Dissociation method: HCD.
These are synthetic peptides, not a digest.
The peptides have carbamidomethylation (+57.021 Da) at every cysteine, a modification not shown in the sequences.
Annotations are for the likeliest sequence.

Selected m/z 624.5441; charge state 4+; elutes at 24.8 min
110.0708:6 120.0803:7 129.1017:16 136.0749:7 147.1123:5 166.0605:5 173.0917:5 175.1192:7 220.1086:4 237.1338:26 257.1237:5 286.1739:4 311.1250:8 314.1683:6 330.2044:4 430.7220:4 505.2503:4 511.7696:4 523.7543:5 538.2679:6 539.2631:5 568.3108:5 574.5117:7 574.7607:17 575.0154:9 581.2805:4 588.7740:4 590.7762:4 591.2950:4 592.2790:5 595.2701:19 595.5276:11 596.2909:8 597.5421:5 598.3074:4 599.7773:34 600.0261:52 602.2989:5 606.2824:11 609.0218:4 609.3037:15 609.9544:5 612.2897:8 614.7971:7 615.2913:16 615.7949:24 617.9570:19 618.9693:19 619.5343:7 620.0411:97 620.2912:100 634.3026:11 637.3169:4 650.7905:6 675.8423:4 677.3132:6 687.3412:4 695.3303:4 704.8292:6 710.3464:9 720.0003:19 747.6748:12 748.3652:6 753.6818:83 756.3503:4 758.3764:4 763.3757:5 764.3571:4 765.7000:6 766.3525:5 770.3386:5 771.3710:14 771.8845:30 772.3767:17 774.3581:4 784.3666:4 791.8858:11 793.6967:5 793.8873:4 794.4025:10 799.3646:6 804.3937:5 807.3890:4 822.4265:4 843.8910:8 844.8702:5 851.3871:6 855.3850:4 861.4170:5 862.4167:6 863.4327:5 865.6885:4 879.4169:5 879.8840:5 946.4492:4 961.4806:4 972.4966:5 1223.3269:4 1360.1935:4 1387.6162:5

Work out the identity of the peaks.
ion	m/z
y1 +R	175.12
y4 +FSE	538.27
y5 +A	609.30
y7 +GK	794.40
y10^2+ +IQC	598.31
y15^3+	634.30
y16^3+ +E	677.31
y17^3+ +Q	720.00
y18^3+ +T	753.68
y19^3+ +H	799.36
y19^4+	599.78
b2 +VH	237.13
b10^2+	650.79
b12^2+ +IQ	771.37
b13^2+ +C	851.39
b14^2+ +G	879.88
b19^3+	774.36
y5-H2O	591.30
y5-NH3	592.28
precursor-H2O^4+	620.04
precursor-NH3^4+	620.29
imm(H)	110.07
imm(F)	120.08
imm(Y)	136.07
y19^4+ isotope	600.03

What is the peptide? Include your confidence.
VHTQERPYECIQCGKAFSER, high, 99%